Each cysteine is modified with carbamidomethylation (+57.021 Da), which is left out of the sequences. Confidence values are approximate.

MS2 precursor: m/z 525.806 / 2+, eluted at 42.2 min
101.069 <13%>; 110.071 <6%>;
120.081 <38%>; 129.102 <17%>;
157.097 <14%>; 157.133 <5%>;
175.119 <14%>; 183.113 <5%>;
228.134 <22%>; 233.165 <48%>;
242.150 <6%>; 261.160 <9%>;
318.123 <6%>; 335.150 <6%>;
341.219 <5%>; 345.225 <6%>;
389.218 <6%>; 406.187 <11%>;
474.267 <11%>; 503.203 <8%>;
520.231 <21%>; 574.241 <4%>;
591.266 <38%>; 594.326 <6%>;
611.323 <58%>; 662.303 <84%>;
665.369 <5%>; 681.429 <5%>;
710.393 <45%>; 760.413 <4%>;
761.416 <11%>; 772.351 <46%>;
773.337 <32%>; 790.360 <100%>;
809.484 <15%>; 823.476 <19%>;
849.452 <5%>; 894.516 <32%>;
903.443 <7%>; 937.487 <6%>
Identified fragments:
* 175.12 = y1+
* 345.23 = y3+
* 474.27 = y4+
* 611.32 = y5+
* 710.39 = y6+
* 823.48 = y7+
* 894.52 = y8+
* 157.10 = b2+
* 228.13 = b3+
* 341.22 = b4+
* 389.22 = b8++
* 129.10 = a2+
* 110.07 = immonium H
Putative peptide: GVALVHEAVR, probability 0.99
Calculated monoisotopic mass: 1049.5982 Da
Matched intensity: 32%
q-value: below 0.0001
Neutral mass: 1049.597 Da
Probable second peptide in the scan: FLQAANACR (2+, m/z 525.76): b2+ 261.16, y2+ 335.15, y3+ 406.19, y4+ 520.23, y5+ 591.27, y6+ 662.30, y7+ 790.36, y8+ 903.44

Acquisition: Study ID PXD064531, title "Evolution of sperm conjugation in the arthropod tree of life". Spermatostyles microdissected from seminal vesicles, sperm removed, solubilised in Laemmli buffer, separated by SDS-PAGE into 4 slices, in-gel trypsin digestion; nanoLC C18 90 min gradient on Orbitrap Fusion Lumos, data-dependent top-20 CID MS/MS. Recorded for this sample: organism: Cuerna striata; material: spermatostyles (pooled from several males); extract: SDS-PAGE gel slice, in-gel tryptic digest; fraction: gel slice 3. The enzyme used for digestion was trypsin. The spectra were recorded on Orbitrap Fusion Lumos.